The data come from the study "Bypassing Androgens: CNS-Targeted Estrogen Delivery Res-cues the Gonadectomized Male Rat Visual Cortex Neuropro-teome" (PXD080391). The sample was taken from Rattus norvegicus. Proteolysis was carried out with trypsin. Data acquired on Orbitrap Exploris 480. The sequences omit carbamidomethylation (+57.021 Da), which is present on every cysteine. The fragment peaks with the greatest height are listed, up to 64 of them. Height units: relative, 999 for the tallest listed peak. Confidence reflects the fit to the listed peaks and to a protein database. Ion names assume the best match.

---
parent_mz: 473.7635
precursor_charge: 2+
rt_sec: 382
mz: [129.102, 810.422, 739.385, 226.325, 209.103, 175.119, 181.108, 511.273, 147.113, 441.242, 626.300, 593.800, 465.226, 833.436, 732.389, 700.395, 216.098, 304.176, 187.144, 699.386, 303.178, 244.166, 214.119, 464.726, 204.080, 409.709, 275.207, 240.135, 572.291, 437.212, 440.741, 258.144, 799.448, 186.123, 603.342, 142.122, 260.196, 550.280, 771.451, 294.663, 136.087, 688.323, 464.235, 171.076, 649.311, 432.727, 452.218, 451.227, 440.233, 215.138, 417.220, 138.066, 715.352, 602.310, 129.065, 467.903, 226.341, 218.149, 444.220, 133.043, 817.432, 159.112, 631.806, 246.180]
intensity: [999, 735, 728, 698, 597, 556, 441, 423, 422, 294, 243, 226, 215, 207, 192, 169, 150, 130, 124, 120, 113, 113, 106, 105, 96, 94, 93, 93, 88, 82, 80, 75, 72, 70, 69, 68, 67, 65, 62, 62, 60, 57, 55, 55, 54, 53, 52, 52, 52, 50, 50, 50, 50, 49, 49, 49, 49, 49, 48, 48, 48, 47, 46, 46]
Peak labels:
| m/z | ion |
|---|---|
| 129.10 | y1-H2O |
| 147.11 | y1 |
| 833.44 | y7 |
| 732.39 | y6 |
| 187.14 | a2 |
| 275.21 | y2 |
| 603.34 | y5 |
| 215.14 | b2 |
| 417.22 | y7^2 |
Suggested sequence: LTEEQAKK - 90%
Formula: C40H71N11O15
Precursor error: -0.7 ppm
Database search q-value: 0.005
Observed mass: 945.512 Da
Likely co-fragmented peptide: HALDAHQR/2 at m/z 474.24, with y1 175.12, b2 209.10, y2 303.18, b4 437.21, y3 440.23, y4 511.27, y5 626.30, y6 739.39, y7 810.42